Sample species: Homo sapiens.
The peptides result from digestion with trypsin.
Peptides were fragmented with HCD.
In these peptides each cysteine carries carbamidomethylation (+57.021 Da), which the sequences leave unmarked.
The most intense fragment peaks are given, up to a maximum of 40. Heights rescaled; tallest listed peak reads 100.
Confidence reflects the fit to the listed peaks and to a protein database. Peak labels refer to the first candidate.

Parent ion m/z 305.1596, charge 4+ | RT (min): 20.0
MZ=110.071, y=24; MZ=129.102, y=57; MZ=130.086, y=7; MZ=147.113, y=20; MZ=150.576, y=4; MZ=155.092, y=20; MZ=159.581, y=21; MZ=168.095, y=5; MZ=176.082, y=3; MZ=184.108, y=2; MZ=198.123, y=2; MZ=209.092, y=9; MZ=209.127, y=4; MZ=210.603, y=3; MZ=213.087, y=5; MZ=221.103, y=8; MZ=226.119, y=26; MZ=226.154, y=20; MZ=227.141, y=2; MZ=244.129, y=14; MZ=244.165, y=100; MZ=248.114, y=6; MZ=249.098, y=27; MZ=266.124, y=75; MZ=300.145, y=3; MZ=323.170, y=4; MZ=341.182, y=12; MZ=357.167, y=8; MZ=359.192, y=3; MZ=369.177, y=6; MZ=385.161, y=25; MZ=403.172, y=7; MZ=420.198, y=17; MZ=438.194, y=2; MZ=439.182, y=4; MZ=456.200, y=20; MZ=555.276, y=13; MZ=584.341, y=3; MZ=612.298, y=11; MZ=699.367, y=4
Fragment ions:
ion	m/z
y1	147.113
y2	244.165
y3	359.192
y5	584.341
y6	699.367
b2	266.124
b4	420.198
b4++	210.603
y1-H2O	129.102
y1-NH3	130.086
y2-H2O	226.154
y2-NH3	227.141
y3-H2O	341.182
b2-H2O	248.114
b2-NH3	249.098
b4-NH3	403.172
int. QP-CO	198.123
int. PD	213.087
int. QP	226.119
int. DK	244.129
int. PGVD	369.177
immonium H	110.071
First choice: HQPGVDKPDPK [90%]
Elemental formula: C53H84N16O17
Calculated mass: 1216.6200 Da
Share of listed intensity explained: 73%
Bonds covered: 7 of 10
Source protein: Interferon regulatory factor 2 (IRF2, P14316)
Protein positions: 65-75
Species: Homo sapiens